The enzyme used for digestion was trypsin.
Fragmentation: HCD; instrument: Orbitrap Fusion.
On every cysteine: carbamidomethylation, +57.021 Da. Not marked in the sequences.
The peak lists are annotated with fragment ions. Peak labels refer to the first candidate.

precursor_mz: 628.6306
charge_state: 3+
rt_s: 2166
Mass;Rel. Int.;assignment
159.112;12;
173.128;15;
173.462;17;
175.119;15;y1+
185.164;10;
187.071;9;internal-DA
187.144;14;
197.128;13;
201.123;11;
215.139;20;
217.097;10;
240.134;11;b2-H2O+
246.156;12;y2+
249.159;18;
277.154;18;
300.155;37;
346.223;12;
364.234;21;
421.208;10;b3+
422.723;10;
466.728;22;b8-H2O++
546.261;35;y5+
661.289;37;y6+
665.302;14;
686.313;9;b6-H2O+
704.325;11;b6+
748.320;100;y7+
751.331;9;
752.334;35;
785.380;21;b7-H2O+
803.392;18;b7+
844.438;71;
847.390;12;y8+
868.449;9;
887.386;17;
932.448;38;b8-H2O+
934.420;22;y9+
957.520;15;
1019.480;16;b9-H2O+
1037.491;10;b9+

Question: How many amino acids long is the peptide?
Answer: The peptide has 17 residues.

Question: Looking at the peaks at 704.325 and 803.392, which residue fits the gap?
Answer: Delta = 99.067; match: valine (V) (residue mass 99.068).

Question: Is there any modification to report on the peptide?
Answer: Yes, the peptide is modified: deamidation on N12.

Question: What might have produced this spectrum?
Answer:
  EKYPDAVFSVSN[Deamidated]GENAR (0.98)

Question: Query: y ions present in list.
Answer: y1, y2, y5, y6, y7, y8 and y9.